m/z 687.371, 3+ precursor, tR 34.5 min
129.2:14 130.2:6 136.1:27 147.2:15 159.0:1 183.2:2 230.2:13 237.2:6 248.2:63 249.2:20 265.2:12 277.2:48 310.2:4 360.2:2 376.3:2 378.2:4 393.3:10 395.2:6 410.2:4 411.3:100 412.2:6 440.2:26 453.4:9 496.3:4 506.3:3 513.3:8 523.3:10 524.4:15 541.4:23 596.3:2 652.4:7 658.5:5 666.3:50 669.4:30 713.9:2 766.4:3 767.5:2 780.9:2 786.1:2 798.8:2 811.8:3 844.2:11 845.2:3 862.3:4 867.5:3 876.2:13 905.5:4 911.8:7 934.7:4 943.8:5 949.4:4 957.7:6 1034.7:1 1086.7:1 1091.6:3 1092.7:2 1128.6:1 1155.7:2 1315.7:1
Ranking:
  VNGRPLEM[Oxidation]IEPRTLQYK - confident, 99%
Modified residues: oxidation on M8
Elemental formula: C90H150N26O27S
Calculated mass: 2059.0884 Da
Share of listed intensity explained: 21%
Cleavages seen: 7 of 16
From protein: Small ribosomal subunit protein uS9 (RPS16, P62249)
Location: 34-50
Taxon: Homo sapiens
Measured neutral mass: 2059.091 Da
Peak assignments:
- Imm-Y, 136.1
- y1+, 147.2
- b5+, 524.4
- y1-H2O+, 129.2
- b15++, 876.2
- y7++, 453.4
- y5+, 652.4
- b16++, 957.7
- a5+, 496.3
- b4-NH3+, 410.2
- y2+, 310.2
- y7+, 905.5
- b7+, 766.4
- b5-H2O+, 506.3
- b10+, 1155.7
- y8+, 1034.7

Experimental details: This one is from Homo sapiens. Recorded for this sample: strain: HEK293T; material: cells; extract: GFP-Trap immunoprecipitate, on-bead tryptic digest. The protease used was trypsin. Setup: Orbitrap Fusion, HCD. Low-resolution MS/MS; allow 0.5 m/z on fragment masses.